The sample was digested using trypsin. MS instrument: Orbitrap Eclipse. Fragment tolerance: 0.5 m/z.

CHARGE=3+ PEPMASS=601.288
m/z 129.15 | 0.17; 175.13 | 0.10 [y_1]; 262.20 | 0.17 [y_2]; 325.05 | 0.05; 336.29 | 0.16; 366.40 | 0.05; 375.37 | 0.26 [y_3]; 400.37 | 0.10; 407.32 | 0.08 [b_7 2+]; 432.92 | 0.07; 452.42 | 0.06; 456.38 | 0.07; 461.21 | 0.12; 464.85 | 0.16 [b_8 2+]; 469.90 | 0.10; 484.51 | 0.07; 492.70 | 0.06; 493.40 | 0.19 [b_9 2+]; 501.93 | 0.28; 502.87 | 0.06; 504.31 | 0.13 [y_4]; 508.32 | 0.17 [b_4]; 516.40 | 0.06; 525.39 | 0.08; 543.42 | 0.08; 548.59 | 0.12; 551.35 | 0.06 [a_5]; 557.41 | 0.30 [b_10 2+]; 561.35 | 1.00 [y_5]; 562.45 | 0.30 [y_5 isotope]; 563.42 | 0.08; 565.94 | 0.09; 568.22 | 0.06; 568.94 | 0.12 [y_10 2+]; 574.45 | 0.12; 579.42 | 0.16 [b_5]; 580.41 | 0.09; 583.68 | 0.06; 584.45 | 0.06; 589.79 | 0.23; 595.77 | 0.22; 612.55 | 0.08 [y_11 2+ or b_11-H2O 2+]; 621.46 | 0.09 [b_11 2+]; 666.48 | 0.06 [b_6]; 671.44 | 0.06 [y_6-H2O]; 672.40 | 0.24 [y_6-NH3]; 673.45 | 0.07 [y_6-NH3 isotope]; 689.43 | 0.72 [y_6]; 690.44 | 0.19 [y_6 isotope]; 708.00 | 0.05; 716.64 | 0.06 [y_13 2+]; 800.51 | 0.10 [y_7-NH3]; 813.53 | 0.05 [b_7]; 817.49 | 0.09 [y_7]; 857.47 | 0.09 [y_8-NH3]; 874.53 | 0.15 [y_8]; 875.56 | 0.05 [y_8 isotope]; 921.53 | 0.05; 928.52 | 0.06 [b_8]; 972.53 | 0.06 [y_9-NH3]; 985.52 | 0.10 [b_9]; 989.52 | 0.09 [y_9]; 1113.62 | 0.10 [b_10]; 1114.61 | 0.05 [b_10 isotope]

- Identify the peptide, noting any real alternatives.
  KLEHASM[+15.9949]DGQQGELSR
Est. probability: 0.99

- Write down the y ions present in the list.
  y1, y2, y3, y4, y5, y6, y7, y8, y9, y10 and y13.

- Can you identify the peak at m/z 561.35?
  m/z 561.35 is y_5: the last 5 residues (GELSR), charge 1+.

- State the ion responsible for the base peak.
  The peak at m/z 561.35 belongs to y_5, i.e. the last 5 residues (GELSR), charge 1+.

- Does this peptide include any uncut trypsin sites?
  1 found, after K1.